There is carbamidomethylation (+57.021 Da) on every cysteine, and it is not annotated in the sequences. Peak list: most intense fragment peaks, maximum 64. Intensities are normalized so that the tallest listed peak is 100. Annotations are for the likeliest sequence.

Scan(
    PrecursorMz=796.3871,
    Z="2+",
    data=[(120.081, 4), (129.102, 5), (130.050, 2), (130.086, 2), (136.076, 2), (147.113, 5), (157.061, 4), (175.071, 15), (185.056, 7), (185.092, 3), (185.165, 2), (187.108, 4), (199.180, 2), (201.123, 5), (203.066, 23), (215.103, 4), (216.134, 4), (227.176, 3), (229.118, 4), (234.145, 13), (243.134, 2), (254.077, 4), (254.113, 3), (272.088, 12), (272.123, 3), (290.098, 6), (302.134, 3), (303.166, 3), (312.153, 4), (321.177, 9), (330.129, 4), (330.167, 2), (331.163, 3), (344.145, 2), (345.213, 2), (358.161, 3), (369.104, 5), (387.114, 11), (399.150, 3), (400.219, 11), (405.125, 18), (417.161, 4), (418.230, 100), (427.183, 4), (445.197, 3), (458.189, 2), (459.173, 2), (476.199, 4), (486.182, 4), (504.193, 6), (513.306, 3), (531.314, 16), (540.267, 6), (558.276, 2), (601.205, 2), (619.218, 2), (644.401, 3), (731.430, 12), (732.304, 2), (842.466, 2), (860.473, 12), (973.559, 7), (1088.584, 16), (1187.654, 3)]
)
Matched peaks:
147.113 → y1 +K
234.145 → y2 +S
321.177 → y3 +S
418.230 → y4 +P
531.314 → y5 +L
644.401 → y6 +L
731.430 → y7 +S
860.473 → y8 +E
973.559 → y9 +L
1088.584 → y10 +D
1187.654 → y11 +V
203.066 → b2 +DS
290.098 → b3 +S
405.125 → b4 +D
504.193 → b5 +V
619.218 → b6 +D
732.304 → b7 +L
129.102 → y1-H2O
130.086 → y1-NH3
216.134 → y2-H2O
303.166 → y3-H2O
400.219 → y4-H2O
513.306 → y5-H2O
842.466 → y8-H2O
185.056 → b2-H2O
272.088 → b3-H2O
387.114 → b4-H2O
486.182 → b5-H2O
601.205 → b6-H2O
175.071 → a2
476.199 → a5
185.092 → int PS
187.108 → int DV-CO
199.180 → int LL-CO
201.123 → int SL
215.103 → int DV
227.176 → int LL
229.118 → int DL
243.134 → int LE
254.113 → int PSS-H2O
272.123 → int PSS
302.134 → int SDV
312.153 → int LES-H2O
330.129 → int DVD
330.167 → int LES
358.161 → int DLE
417.161 → int SDVD
445.197 → int DLES
Best match: DSSDVDLESLLPSSK, probability 99%
Modifications: none; Monoisotopic mass: 1590.7625 Da; Explained intensity: 89%; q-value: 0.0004; Measured neutral mass: 1590.760 Da

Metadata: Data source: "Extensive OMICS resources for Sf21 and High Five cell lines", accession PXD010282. Species in the dataset: Spodoptera frugiperda and Trichoplusia ni. Experimental condition: strain: Sf21; material: cells; extract: tryptic peptides, high pH reversed-phase prefractionated; method: MaxQuant Andromeda peak list, HCD FTMS. Digestion: trypsin. Multiply charged fragments may be listed at their singly charged m/z, since the data were charge-deconvoluted.